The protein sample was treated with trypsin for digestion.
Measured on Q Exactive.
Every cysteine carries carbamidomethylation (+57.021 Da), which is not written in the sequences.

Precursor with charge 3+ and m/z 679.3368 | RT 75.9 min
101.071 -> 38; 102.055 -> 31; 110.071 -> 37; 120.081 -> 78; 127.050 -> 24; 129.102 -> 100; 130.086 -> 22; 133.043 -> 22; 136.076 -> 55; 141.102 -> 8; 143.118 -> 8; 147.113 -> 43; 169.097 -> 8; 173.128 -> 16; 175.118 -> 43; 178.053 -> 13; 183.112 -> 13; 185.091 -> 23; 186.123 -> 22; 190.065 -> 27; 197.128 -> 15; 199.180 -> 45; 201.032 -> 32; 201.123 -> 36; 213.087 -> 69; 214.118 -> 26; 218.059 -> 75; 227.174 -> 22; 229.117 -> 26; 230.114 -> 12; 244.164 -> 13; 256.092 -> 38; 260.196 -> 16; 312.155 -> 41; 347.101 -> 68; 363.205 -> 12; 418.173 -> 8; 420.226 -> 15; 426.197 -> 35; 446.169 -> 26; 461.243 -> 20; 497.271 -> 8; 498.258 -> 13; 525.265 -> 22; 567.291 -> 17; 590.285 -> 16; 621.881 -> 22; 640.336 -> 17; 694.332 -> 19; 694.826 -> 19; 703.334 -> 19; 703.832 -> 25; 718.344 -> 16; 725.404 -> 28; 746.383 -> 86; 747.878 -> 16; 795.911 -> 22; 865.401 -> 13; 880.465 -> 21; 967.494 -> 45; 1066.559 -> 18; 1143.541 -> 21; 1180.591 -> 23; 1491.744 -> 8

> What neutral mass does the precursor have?
2034.989 Da, which is the difference m/z − 1.00728 multiplied by 3.

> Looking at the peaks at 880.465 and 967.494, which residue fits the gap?
Between the peaks lies a gap of 87.029, matching serine (S), for which the residue mass is 87.032.

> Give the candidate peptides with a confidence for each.
GCEVVPDVNVSGQKFCIK
Probability: 99%
Alternative assignments: nothing close

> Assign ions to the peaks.
ion	m/z
immonium Q	101.071
immonium E	102.055
immonium F	120.081
y1-H2O+	129.102
y1-NH3+	130.086
immonium C(cam)	133.043
y1+	147.113
a2+	190.065
b2+	218.059
y2+	260.196
int(VPD)	312.155
b3+	347.101
a4+	418.173
y3+	420.226
int(PDVN)	426.197
b4+	446.169
y9-NH3++	525.265
y4+	567.291
y11++	640.336
y13++	746.383
y14++	795.911
y7+	880.465
y8+	967.494
y9+	1066.559
y10+	1180.591
y13+	1491.744

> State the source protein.
Fermitin family homolog 3 (Fermt3, Q8K1B8), residues 402 to 419.

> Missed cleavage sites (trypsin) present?
Cleavage did not occur after K14; the total is 1.